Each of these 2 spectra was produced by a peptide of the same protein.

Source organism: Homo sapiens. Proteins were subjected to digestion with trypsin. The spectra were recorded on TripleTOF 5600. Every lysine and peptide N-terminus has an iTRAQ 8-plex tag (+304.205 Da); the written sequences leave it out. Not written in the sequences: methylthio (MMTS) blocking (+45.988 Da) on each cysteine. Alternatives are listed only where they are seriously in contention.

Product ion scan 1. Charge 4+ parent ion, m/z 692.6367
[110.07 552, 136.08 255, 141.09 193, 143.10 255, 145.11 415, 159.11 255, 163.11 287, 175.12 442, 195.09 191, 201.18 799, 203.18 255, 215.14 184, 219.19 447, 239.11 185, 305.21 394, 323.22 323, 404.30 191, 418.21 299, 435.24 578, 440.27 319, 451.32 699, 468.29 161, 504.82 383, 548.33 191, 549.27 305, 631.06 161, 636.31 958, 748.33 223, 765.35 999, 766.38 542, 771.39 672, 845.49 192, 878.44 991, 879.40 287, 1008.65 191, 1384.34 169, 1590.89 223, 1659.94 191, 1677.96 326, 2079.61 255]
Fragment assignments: y(1) 175.12, y(3) 435.24, y(4) 549.27, y(5) 636.31, y(6) 765.35, y(7) 878.44, b(3) 1008.65, b(3)^2 504.82, b(8) 1590.89, b(9) 1677.96, y(3)-NH3 418.21, y(6)-NH3 748.33, b(9)-H2O 1659.94, int. KD 548.33, immonium Y 136.08, tag ion 305.21
Putative IDs:
- RKDPELWGSVLLESNPYR	firm

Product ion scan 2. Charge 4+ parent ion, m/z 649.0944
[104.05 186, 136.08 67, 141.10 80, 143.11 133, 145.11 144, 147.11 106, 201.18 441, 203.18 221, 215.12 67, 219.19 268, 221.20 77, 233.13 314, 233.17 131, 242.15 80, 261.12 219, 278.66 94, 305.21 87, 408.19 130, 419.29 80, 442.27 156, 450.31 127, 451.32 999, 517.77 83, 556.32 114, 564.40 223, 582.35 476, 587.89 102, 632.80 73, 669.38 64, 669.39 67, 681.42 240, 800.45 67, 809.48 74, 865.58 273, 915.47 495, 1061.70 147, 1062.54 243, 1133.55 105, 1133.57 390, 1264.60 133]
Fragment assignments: y(1) 451.32, y(2) 582.35, y(3) 681.42, y(4) 809.48, b(1) 442.27, b(2) 556.32, b(2)^2 278.66, b(3) 669.39, b(4) 800.45, b(5) 915.47, b(6) 1062.54, b(7) 1133.57, b(8) 1264.60, b(8)^2 632.80, int. PY-CO 233.13, int. IQ 242.15, int. PY 261.12, int. PYF 408.19, immonium M 104.05, immonium Y 136.08, tag ion 305.21
Putative IDs:
- HNIMDFAMPYFIQVMK	firm

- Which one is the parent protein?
  Clathrin heavy chain 1 (CLTC, Q00610).